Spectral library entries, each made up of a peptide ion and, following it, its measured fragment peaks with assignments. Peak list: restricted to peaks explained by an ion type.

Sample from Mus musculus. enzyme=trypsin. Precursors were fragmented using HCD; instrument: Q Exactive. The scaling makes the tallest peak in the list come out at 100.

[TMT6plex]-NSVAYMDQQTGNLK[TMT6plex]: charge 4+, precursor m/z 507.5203
- 101.071, int 15 imm(Q)
- 104.053, int 19 imm(M)
- 136.075, int 100 imm(Y)
- 207.112, int 14 int(AY-CO)
- 230.170, int 55 cleaved tag
- 235.107, int 9 int(AY)
- 244.092, int 13 int(DQ)
- 247.074, int 6 int(MD)
- 344.212, int 17 b1+
- 376.275, int 70 y1+
- 403.249, int 14 a2+
- 413.234, int 10 b2-H2O+
- 431.244, int 69 b2+
- 489.359, int 24 y2+
- 502.318, int 11 a3+
- 530.312, int 37 b3+
- 601.349, int 53 b4+
- 603.401, int 8 y3+
- 643.395, int 8 y4-NH3+
- 660.423, int 20 y4+
- 761.470, int 12 y5+
- 764.412, int 16 b5+
Probability correct: 99%

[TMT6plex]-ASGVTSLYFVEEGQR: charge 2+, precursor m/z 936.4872
- 112.087, int 9 imm(R-NH3)
- 120.081, int 26 imm(F)
- 136.075, int 32 imm(Y)
- 158.092, int 11 y1-NH3+
- 175.119, int 55 y1+
- 186.087, int 11 int(GQ)
- 230.170, int 100 cleaved tag
- 273.212, int 32 a1+
- 283.143, int 6 int(YF-CO)
- 286.150, int 5 y2-NH3+
- 301.207, int 39 b1+
- 311.138, int 7 int(YF)
- 343.172, int 6 y3-NH3+
- 360.198, int 48 y3+
- 360.244, int 9 a2+
- 388.238, int 19 b2+
- 445.260, int 33 b3+
- 489.241, int 29 y4+
- 516.333, int 23 a4+
- 544.328, int 28 b4+
- 618.282, int 8 y5+
- 645.376, int 17 b5+
- 714.397, int 13 b6-H2O+
- 717.348, int 6 y6+
- 732.407, int 29 b6+
- 817.496, int 7 a7+
- 827.481, int 10 b7-H2O+
- 845.490, int 34 b7+
- 864.417, int 13 y7+
- 927.480, int 12 parent-H2O++
- 980.559, int 6 a8+
- 1008.555, int 34 b8+
- 1027.480, int 15 y8+
- 1140.566, int 7 y9+
- 1155.621, int 20 b9+
- 1227.598, int 14 y10+
- 1254.690, int 9 b10+
- 1328.645, int 23 y11+
- 1383.739, int 6 b11+
- 1427.713, int 6 y12+
- 1484.734, int 13 y13+
- 1571.767, int 27 y14+
Probability correct: 99%

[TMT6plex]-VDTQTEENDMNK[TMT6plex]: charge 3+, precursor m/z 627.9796
- 101.071, int 11 imm(Q)
- 102.055, int 47 imm(E)
- 104.053, int 15 imm(M)
- 203.102, int 8 int(TE-CO)
- 213.086, int 8 int(TE-H2O)
- 230.077, int 9 int(ND)
- 230.170, int 100 cleaved tag
- 231.097, int 15 int(TE)
- 241.081, int 12 int(EE-H2O)
- 259.092, int 6 int(EE)
- 301.243, int 8 a1+
- 329.238, int 18 b1+
- 376.275, int 60 y1+
- 444.265, int 55 b2+
- 473.292, int 16 y2-NH3+
- 490.318, int 89 y2+
- 517.317, int 6 a3+
- 527.301, int 12 b3-H2O+
- 545.312, int 37 b3+
- 621.358, int 41 y3+
- 645.376, int 17 a4+
- 655.361, int 5 b4-H2O+
- 673.370, int 60 b4+
- 736.385, int 20 y4+
- 746.424, int 7 a5+
- 756.408, int 27 b5-H2O+
- 774.418, int 24 b5+
- 833.401, int 5 y5-NH3+
- 850.427, int 13 y5+
- 875.466, int 7 a6+
- 885.448, int 6 b6-H2O+
- 903.460, int 21 b6+
- 962.446, int 5 y6-NH3+
- 979.466, int 5 y6+
- 1032.500, int 10 b7+
Probability correct: 99%

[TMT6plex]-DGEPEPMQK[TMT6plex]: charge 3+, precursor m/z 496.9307
- 101.071, int 5 imm(Q)
- 102.055, int 5 imm(E)
- 104.053, int 4 imm(M)
- 199.107, int 7 int(EP-CO)
- 201.106, int 26 int(PM-CO)
- 227.103, int 11 int(EP)
- 229.100, int 9 int(PM)
- 230.170, int 35 cleaved tag
- 244.158, int 6 y2-NH3++
- 345.197, int 10 b1+
- 366.717, int 8 y4++
- 374.225, int 3 a2+
- 376.275, int 45 y1+
- 402.219, int 15 b2+
- 486.325, int 5 y2-H2O+
- 487.307, int 17 y2-NH3+
- 503.266, int 25 a3+
- 504.334, int 56 y2+
- 513.250, int 7 b3-H2O+
- 531.261, int 100 b3+
- 618.346, int 3 y3-NH3+
- 628.313, int 12 b4+
- 635.374, int 33 y3+
- 729.361, int 24 a5+
- 732.427, int 22 y4+
- 757.356, int 40 b5+
Probability correct: 99%

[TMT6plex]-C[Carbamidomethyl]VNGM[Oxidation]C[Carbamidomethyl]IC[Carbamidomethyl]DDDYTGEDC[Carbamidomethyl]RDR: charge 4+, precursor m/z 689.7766
- 112.087, int 19 imm(R-NH3)
- 133.043, int 36 imm(C(cam))
- 136.075, int 55 imm(Y)
- 158.092, int 16 y1-NH3+
- 175.119, int 88 y1+
- 230.170, int 35 cleaved tag
- 303.641, int 69 y4++
- 390.199, int 31 b1+
- 489.268, int 28 b2+
- 504.711, int 23 y8++
- 506.117, int 20 int(C[Carbamidomethyl]DDD)
- 586.242, int 100 y9++
- 589.251, int 14 y4-NH3+
- 603.311, int 38 b3+
- 606.275, int 21 y4+
- 643.755, int 39 y10++
- 660.331, int 34 b4+
- 701.267, int 31 y11++
- 758.781, int 21 y12++
- 830.283, int 19 y13-NH3++
- 838.797, int 71 y13++
- 890.339, int 35 y7-NH3+
- 991.391, int 19 y8-NH3+
Probability correct: 90%